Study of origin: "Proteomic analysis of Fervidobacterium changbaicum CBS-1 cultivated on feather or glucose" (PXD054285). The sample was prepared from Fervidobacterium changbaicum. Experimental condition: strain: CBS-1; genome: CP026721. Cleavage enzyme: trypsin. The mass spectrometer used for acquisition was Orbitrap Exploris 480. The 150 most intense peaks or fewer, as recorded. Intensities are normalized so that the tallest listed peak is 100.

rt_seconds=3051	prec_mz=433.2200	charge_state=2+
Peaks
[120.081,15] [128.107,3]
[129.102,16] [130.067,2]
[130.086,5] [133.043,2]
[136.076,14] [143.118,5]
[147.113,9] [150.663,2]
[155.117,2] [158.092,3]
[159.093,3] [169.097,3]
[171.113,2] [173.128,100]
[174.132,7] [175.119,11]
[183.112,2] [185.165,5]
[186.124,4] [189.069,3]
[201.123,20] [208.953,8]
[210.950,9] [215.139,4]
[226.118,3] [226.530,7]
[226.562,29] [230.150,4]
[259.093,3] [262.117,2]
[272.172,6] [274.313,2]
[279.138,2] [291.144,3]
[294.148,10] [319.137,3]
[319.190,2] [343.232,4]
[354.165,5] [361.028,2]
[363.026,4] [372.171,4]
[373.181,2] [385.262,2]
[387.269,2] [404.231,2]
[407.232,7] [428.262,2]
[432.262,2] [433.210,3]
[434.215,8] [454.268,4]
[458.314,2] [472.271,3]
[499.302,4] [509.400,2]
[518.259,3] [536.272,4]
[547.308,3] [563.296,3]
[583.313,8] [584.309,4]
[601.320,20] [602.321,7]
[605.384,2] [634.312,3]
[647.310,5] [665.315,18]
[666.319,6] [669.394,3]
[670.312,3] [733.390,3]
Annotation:
  129.10 y1-H2O
  130.09 y1-NH3
  147.11 y1
  173.13 a2
  174.13 a2 isotope
  183.11 b2-H2O
  201.12 b2
  230.15 y2-CH4SO
  259.09 int(EE)
  294.15 y2
  343.23 y3-CH4SO
  407.23 y3
  518.26 y4-H2O
  536.27 y4
  601.32 y5-CH4SO
  602.32 y5-CH4SO isotope
  647.31 y5-H2O
  665.32 y5
  666.32 y5 isotope
Best hit: SLEELM[Oxidation]K
Posterior probability: 99%
Runners-up: n/a
PTMs: oxidation on M6
Calculated mass: 864.4263 Da
Error: -0.9 ppm
Backbone bonds with an ion: 5 of 6
Precursor neutral mass: 864.425 Da